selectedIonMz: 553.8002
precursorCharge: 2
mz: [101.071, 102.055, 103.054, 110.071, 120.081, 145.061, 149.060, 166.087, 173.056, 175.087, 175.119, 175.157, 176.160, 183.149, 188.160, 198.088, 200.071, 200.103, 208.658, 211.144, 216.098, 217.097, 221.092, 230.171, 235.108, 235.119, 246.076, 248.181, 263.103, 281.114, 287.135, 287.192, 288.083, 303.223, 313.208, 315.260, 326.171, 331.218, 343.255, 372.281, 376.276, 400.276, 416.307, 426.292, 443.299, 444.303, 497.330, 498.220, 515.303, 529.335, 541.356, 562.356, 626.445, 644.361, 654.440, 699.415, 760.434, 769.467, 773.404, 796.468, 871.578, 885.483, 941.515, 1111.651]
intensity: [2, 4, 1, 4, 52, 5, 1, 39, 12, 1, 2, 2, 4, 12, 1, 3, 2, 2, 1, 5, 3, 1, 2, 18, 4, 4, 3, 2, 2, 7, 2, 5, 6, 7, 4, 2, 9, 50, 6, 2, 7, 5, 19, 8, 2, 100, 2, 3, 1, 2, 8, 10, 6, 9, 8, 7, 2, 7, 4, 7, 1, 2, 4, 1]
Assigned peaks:
mz,ion
166.087,y1
281.114,y2
331.218,b1
444.303,b2
541.356,b3
654.440,b4
769.467,b5
941.515,b7
263.103,y2-H2O
426.292,b2-H2O
303.223,a1
416.307,a2
626.445,a4
145.061,internal-DG-CO
173.056,internal-DG
183.149,internal-IP-CO
211.144,internal-IP
288.083,internal-DGD
326.171,internal-PID
498.220,internal-PIDGD
120.081,immonium F
230.171,cleaved tag
Proposed peptides:
- (tmt)-TIPIDGDF [very strong, 99%]
Modifications: a TMT 6/10/11-plex tag on the N-terminus; Calculated monoisotopic mass: 1105.5858 Da; Mass error: +0.0 ppm; Explained intensity: 74%; Cleavages seen: 7 of 7; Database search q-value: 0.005; Source protein: Aldehyde dehydrogenase, mitochondrial (ALDH2, P05091); Protein positions: 160-167; Protein's organism: Homo sapiens; Termini: one end was not made by the enzyme; Residues whose order the peaks leave open: none

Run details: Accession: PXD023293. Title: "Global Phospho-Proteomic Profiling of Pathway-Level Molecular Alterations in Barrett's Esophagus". This one is from Homo sapiens. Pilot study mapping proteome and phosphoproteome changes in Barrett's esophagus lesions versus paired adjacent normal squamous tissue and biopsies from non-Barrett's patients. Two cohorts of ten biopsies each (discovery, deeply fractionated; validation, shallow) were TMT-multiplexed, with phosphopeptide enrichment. Experimental condition: material: esophageal biopsy; multiplexed: Barrett's esophagus, paired adjacent normal and non-Barrett's control biopsies. Enzyme used for proteolysis: trypsin. Measured on Q Exactive HF-X. Processing: isotope clusters collapsed and converted to charge 1; other peaks left as measured.